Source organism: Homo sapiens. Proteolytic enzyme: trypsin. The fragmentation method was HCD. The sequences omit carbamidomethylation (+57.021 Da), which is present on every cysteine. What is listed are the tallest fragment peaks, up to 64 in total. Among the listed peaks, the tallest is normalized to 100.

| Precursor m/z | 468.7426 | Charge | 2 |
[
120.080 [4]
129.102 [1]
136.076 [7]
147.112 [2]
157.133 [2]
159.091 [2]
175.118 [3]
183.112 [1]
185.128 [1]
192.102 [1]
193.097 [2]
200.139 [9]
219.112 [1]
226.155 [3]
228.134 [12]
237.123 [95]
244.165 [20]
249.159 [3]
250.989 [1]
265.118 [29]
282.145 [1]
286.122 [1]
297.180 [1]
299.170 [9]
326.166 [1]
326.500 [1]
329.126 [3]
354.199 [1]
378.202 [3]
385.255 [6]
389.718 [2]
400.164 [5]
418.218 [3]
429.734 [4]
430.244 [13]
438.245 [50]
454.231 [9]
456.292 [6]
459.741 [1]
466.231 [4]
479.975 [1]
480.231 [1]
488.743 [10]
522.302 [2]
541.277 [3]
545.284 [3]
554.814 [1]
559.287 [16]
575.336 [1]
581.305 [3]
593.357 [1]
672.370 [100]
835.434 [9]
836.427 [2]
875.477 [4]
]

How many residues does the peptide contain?
The peptide is 7 residues long.

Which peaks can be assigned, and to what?
147.112 -> y1 +K, 244.165 -> y2 +P, 430.244 -> y3 +W, 559.287 -> y4 +E, 672.370 -> y5 +L, 835.434 -> y6 +Y, 418.218 -> y6^2, 265.118 -> b2 +TY, 378.202 -> b3 +L, 129.102 -> y1-H2O, 226.155 -> y2-H2O, 541.277 -> y4-H2O, 237.123 -> a2, 459.741 -> p-H2O^2, 136.076 -> immonium Y, 159.091 -> immonium W

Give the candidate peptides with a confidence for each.
TYLEWPK - high

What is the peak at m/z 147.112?
m/z: 147.112 | Ion: y1 | Description: the last residue (K), charge 1+

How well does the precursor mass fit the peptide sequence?
The computed m/z is 468.7449; the error is therefore -4.9 ppm.